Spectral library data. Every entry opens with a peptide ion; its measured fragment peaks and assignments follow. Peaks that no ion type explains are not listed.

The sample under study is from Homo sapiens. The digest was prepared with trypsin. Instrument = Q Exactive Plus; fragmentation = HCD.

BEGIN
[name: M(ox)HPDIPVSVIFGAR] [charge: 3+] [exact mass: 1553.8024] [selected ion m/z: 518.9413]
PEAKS
(110.072,12) [Imm-H],(120.081,48) [Imm-F],(158.093,9) [y1-NH3],(159.112,14) [int(VS-CO)],(169.134,18) [int(PV-CO)],(175.119,25) [y1],(187.108,9) [int(VS)],(197.129,7) [int(PV)]
(201.124,14) [int(DI-CO)],(213.087,6) [int(PD)],(221.104,9) [b2-CH4SO],(229.119,7) [int(DI)],(233.165,8) [int(IF-CO)],(261.159,5) [int(IF)],(285.101,21) [b2],(286.151,12) [y3-NH3]
(303.178,25) [y3],(326.171,6) [int(PDI)],(354.162,10) [b6 2+],(433.219,14) [y4-NH3],(450.245,74) [y4],(497.180,19) [b4],(546.264,4) [b5-CH4SO],(563.330,49) [y5]
(582.270,21) [a5],(610.266,100) [b5],(662.398,17) [y6],(749.430,53) [y7],(806.388,7) [b7],(848.492,6) [y8],(875.409,15) [b8-H2O],(893.421,6) [b8]
END
P(correct): 99%

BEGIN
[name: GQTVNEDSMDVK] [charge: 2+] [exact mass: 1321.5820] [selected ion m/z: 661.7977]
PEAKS
(101.071,11) [Imm-Q],(129.102,54) [y1-H2O],(130.086,29) [y1-NH3],(147.113,55) [y1],(169.061,55) [b2-NH3],(173.128,46) [int(TV-CO)],(186.087,96) [b2],(201.123,17) [int(TV)]
(244.092,16) [int(NE)],(246.181,55) [y2],(269.124,67) [b3-H2O],(270.105,24) [b3-NH3],(287.135,49) [b3],(334.105,12) [int(DSM)],(359.117,11) [int(NED)],(361.208,20) [y3]
(368.193,20) [b4-H2O],(446.150,11) [int(NEDS)],(449.133,13) [int(DSMD)],(492.247,11) [y4],(579.279,43) [y5],(694.306,32) [y6],(823.350,24) [y7],(920.367,16) [y8-NH3]
(937.391,100) [y8],(1036.459,31) [y9],(1137.505,43) [y10]
END
P(correct): 99%

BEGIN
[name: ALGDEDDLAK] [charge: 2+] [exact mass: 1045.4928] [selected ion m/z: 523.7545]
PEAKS
(102.056,5) [Imm-E],(129.102,37) [y1-H2O],(130.086,17) [y1-NH3],(147.113,18) [y1],(157.133,100) [a2],(173.055,4) [int(GD)],(185.128,23) [b2],(200.139,3) [y2-H2O]
(201.123,8) [y2-NH3],(218.150,10) [y2],(229.117,5) [int(DL)],(242.150,4) [b3],(302.099,4) [int(GDE)],(331.235,10) [y3],(360.104,4) [int(DED)],(446.260,6) [y4]
(690.331,9) [y6],(805.350,7) [y7],(862.379,51) [y8]
END
P(correct): 99%